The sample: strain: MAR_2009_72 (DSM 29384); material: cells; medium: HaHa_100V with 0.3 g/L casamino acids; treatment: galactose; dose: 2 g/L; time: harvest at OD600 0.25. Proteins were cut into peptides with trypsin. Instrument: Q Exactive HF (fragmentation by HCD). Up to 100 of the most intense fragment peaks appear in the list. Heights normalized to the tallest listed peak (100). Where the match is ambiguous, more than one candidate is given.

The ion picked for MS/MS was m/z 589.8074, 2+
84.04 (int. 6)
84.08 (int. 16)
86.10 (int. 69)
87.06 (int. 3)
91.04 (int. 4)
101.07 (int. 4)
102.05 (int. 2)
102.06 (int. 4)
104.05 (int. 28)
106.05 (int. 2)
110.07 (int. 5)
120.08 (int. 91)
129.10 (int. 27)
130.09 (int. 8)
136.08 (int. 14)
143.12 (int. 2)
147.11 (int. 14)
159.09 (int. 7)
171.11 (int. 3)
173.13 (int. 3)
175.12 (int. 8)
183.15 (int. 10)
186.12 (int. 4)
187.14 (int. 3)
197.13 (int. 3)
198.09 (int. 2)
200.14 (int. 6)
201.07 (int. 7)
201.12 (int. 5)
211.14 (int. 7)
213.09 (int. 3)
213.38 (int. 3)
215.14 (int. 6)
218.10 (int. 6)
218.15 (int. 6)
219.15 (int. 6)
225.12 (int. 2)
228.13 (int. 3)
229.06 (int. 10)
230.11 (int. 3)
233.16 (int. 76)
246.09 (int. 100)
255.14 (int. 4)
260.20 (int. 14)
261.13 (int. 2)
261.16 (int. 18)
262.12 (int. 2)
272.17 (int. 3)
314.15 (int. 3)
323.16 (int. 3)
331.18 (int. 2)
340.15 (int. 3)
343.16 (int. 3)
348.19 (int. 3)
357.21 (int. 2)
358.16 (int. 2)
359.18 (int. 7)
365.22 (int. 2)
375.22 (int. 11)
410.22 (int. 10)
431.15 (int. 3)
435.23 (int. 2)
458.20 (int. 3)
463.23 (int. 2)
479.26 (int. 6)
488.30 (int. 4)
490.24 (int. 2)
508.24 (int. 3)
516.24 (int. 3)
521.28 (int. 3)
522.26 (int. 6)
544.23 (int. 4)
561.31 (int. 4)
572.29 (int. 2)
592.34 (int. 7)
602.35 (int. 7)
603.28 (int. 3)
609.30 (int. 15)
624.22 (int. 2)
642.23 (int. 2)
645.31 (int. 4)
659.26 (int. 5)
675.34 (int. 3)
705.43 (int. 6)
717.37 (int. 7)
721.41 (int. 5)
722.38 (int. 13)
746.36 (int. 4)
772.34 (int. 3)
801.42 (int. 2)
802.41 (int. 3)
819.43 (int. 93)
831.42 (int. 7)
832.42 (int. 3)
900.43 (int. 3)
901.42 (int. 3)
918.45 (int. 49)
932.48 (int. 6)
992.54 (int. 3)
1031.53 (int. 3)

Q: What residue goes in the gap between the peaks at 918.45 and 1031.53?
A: The two peaks differ by 113.08; this matches leucine or isoleucine (L/I), residue mass 113.08.

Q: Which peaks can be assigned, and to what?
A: y1 (147.11), y2 (260.20), y3 (375.22), y4 (488.30), y5 (602.35), y6 (717.37), y7 (831.42), y8 (918.45), y9 (1031.53), b2 (261.16), b3 (348.19), y1-H2O (129.10), y1-NH3 (130.09), y3-H2O (357.21), y8-H2O (900.43), b8-H2O (901.42), a2 (233.16), internal DNI (343.16), internal SNDN (431.15), K-NH3 immonium (84.08), L/I immonium (86.10), N immonium (87.06), F immonium (120.08)

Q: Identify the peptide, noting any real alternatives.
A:
* FLSNDNIDLK: 99%

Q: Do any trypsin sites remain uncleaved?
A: It has none.

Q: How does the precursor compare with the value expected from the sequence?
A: The calculated m/z equals 589.8062; accordingly, the error equals +2.0 ppm.

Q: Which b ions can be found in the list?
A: b2 and b3.